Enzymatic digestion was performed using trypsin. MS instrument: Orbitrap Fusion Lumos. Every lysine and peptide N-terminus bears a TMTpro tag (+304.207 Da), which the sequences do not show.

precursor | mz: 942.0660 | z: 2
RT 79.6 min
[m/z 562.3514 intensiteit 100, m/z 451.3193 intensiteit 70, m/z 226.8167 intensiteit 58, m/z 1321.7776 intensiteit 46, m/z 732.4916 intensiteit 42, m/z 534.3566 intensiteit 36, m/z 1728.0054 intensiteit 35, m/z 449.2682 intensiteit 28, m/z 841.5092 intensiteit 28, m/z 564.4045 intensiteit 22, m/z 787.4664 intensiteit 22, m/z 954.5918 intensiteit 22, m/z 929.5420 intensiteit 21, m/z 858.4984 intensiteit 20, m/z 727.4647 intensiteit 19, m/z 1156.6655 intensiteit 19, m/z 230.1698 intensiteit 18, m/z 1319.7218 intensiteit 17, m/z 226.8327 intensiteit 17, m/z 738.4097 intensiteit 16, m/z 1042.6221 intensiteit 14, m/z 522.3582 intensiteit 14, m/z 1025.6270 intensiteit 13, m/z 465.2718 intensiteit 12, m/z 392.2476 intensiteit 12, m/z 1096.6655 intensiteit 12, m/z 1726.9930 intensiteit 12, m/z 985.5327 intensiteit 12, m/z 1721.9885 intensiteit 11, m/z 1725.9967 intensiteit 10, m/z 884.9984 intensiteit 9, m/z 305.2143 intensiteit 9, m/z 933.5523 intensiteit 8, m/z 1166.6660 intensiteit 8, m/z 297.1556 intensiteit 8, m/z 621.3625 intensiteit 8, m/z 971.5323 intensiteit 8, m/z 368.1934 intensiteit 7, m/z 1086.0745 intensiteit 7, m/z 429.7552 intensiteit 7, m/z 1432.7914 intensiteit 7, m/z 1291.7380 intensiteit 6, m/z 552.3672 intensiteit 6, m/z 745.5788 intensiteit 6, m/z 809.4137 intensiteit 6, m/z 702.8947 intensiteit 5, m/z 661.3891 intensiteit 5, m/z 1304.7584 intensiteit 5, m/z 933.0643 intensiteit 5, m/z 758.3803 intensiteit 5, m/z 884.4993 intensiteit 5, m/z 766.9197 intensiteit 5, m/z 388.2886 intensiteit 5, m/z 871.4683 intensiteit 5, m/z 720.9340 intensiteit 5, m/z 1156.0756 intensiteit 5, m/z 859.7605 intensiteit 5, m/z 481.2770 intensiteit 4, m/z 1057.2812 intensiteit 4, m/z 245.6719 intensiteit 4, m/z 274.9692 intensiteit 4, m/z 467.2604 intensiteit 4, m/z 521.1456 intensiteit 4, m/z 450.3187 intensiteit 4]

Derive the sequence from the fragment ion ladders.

Neutral precursor mass: 1882.117 Da, from m/z 942.0660 at charge 2+.

With water plus a proton (19.018) as the starting point, the y ladder from the C-terminus reads:
y1 451.3193: +432.3015 = K(+304.21)
y2 564.4045: +113.0852 = L/I
y3 727.4647: +163.0602 = Y
y4 841.5092: +114.0445 = N
y5 954.5918: +113.0826 = L/I
y6 1025.6270: +71.0352 = A
y7 1096.6655: +71.0385 = A
y9 1321.7776: +225.1121 = perhaps P + Q (order unknown)
MH+ - last y ion: 561.35 = perhaps R + T, after taking off the terminal +304.21 (order unknown)

Starting from a proton (1.007), the b series reads from the N-terminus:
b1 392.2476: +391.2403 = S with the terminal +304.21
b2 449.2682: +57.0206 = G
b3 562.3514: +113.0832 = L/I
b5 787.4664: +225.1150 = perhaps P + Q (order unknown)
b6 858.4984: +71.0320 = A
b7 929.5420: +71.0436 = A
b8 1042.6221: +113.0801 = L/I
b9 1156.6655: +114.0434 = N
b10 1319.7218: +163.0563 = Y
b11 1432.7914: +113.0696 = L/I
The whole peptide (MH+ - H2O) lies 432.32 above the last b ion, matching K(+304.21)

These steps get as far as SGL[225.1150]AALNYLK, leaving the gaps open. Any L could be I.

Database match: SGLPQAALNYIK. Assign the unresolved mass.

PQ accounts for the 225.1150 gap (calc. 225.111).
Peptide mass: 1882.117 Da (calculated).

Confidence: high, 99%
Annotated peaks:
297.1556 → internal PQA
305.2143 → tag ion
368.1934 → internal PQAA
392.2476 → b1
449.2682 → b2
451.3193 → y1
481.2770 → internal PQAAL
534.3566 → a3
562.3514 → b3
564.4045 → y2
661.3891 → y9++
727.4647 → y3
787.4664 → b5
841.5092 → y4
858.4984 → b6
929.5420 → b7
933.0643 → parent-H2O++
933.5523 → parent-NH3++
954.5918 → y5
1025.6270 → y6
1042.6221 → b8
1096.6655 → y7
1156.6655 → b9
1291.7380 → a10
1304.7584 → y9-NH3
1319.7218 → b10
1321.7776 → y9
1432.7914 → b11